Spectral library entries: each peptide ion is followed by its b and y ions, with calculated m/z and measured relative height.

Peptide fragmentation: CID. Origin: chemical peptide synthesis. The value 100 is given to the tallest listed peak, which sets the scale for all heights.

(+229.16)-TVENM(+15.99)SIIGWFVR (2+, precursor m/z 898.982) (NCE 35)
<pre>
274.187 | 7.1 y2+
331.218 | 35.7 b1+
421.256 | 35.7 y3+
430.286 | 42.8 b2+
489.282 | 7.1 y8++
559.329 | 100.0 b3+
607.335 | 25.0 y4+
619.821 | 10.7 y10++
664.357 | 100.0 y5+
673.372 | 35.7 b4+
733.877 | 10.7 y12++
820.407 | 60.7 b5+
907.439 | 10.7 b6+
977.557 | 57.1 y8+
1020.523 | 60.7 b7+
1124.592 | 21.4 y9+
1133.607 | 57.1 b8+
1190.629 | 28.6 b9+
1238.635 | 64.3 y10+
1367.678 | 39.3 y11+
1376.708 | 46.4 b10+
1466.746 | 39.3 y12+
1523.777 | 10.7 b11+
1622.845 | 46.4 b12+
</pre>

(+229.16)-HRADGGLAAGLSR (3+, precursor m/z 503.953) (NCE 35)
<pre>
175.119 | 4.0 y1+
262.151 | 6.0 y2+
297.687 | 2.0 b3++
355.201 | 100.0 b4++
367.229 | 2.0 b1+
375.235 | 3.0 y3+
383.712 | 3.0 b5++
412.222 | 5.0 b6++
432.257 | 8.0 y4+
468.764 | 55.0 b7++
494.265 | 4.0 y11++
539.801 | 8.0 b9++
568.312 | 22.0 b10++
574.331 | 10.0 y6+
624.854 | 12.0 b11++
668.370 | 12.0 b12++
687.415 | 2.0 y7+
709.394 | 1.0 b4+
744.436 | 2.0 y8+
801.458 | 37.0 y9+
936.521 | 3.0 b7+
</pre>

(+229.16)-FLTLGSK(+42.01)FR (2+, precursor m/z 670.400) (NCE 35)
<pre>
290.166 | 2.0 y4++
322.187 | 6.0 y2+
377.239 | 93.0 b1+
490.323 | 69.0 b2+
492.293 | 6.0 y3+
579.325 | 10.0 y4+
591.370 | 51.0 b3+
636.346 | 73.0 y5+
704.454 | 36.0 b4+
749.430 | 54.0 y6+
761.476 | 36.0 b5+
848.508 | 23.0 b6+
850.478 | 99.0 y7+
963.562 | 100.0 y8+
1018.613 | 35.0 b7+
1165.682 | 26.0 b8+
</pre>